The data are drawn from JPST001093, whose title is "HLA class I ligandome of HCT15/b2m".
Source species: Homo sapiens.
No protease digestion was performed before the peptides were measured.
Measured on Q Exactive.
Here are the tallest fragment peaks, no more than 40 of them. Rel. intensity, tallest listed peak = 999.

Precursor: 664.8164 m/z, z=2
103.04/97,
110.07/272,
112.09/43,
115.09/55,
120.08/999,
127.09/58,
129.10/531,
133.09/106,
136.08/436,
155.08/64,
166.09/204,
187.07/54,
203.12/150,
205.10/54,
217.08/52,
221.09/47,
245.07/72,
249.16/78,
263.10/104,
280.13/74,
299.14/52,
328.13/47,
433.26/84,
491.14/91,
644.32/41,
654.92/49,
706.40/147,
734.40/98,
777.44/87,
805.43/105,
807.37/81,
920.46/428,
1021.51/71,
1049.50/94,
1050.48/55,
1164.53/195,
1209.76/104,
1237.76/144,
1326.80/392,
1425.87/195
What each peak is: 166.09 [y1+ +F], 280.13 [y2+ +N], 433.26 [b3+ +IYR], 734.40 [b6+ +GPF], 805.43 [b7+ +A], 920.46 [b8+ +D], 1049.50 [b9+ +E], 263.10 [y2-NH3+], 249.16 [a2+], 706.40 [a6+], 777.44 [a7+], 1021.51 [a9+], 127.09 [int. GP-CO], 155.08 [int. GP], 187.07 [int. AD], 112.09 [immonium R-NH3], 120.08 [immonium F], 136.08 [immonium Y]
Peptide: IYRGPFADENF
Reliability: 99%
Mods: none; Molecular formula: C62H85N15O18; Matched intensity: 53%; Bonds covered: 6 of 10; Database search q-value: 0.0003; Observed mass: 1327.618 Da